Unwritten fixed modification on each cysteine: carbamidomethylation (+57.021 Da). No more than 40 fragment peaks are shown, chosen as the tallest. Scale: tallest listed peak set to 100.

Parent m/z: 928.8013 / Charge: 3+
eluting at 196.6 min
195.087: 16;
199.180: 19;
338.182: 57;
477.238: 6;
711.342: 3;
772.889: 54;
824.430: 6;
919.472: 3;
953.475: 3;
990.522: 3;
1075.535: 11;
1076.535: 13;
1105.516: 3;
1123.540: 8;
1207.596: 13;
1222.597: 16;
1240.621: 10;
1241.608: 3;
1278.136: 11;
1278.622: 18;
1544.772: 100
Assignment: GHSQSLTLESTVPGSDLSFFKLDYR
Confidence in the match: probable, 90%
Other possibilities: nothing close
PTMs: none; Mass error: +2.0 ppm; Precursor neutral mass: 2783.382 Da
Ion assignments:
* 195.087 = b2
* 338.182 = y2
* 477.238 = b9^2
* 711.342 = b7
* 772.889 = y13^2
* 824.430 = b8
* 953.475 = b9
* 1123.540 = b11-H2O
* 1222.597 = b12-H2O
* 1240.621 = b12
* 1544.772 = y13

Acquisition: Source organism: Pseudomonas putida KT2440. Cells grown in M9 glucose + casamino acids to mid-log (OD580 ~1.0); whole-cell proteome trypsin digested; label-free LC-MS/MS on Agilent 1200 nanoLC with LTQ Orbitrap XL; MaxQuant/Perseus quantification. Conditions of this sample: strain: PaW85 (KT2440 isogenic); material: whole cells; genotype: truA deletion; medium: M9 glucose + casamino acids; time: mid-log phase. Cleavage enzyme: trypsin. MS/MS acquired on LTQ Orbitrap XL.